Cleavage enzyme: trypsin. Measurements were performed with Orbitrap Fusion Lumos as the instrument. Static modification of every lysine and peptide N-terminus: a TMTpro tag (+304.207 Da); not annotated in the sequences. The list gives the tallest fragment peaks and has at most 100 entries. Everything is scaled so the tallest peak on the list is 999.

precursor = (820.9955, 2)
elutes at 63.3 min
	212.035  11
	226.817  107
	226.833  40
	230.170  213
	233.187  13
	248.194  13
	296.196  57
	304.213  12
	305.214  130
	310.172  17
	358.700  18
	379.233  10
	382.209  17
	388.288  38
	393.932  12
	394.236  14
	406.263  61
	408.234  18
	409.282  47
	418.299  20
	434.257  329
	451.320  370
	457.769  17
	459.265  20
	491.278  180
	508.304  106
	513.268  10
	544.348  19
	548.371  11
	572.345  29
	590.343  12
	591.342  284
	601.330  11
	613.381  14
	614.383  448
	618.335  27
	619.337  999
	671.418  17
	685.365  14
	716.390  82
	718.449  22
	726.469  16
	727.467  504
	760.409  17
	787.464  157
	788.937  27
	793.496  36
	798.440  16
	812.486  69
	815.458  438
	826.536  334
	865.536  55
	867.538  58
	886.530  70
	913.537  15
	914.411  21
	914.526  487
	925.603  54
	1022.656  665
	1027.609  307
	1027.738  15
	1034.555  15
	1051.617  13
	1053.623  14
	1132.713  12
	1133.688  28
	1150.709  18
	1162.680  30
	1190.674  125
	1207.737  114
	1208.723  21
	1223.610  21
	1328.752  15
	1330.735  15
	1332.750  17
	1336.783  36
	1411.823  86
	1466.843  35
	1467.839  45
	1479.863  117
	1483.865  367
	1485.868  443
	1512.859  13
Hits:
* EGQPVVLYK (very high, 99%)
Molecular formula: C64[13C]14H127N13[15N]4O20
Theoretical neutral mass: 1639.9794 Da
Mass error: -1.8 ppm
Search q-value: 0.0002
Residues the ladder does not order: none
Interpreted peaks: 296.20 is int PVV; 305.21 is tag ion; 382.21 is int GQPV; 406.26 is a1; 409.28 is int PVVL; 434.26 is b1; 451.32 is y1; 491.28 is b2; 572.35 is int PVVLY; 591.34 is a3; 601.33 is b3-H2O; 614.38 is y2; 619.34 is b3; 716.39 is b4; 727.47 is y3; 787.46 is a5; 812.49 is prec-NH3^2+; 815.46 is b5; 826.54 is y4; 886.53 is a6; 914.53 is b6; 925.60 is y5; 1022.66 is y6; 1027.61 is b7; 1133.69 is y7-NH3; 1150.71 is y7; 1162.68 is a8; 1190.67 is b8; 1207.74 is y8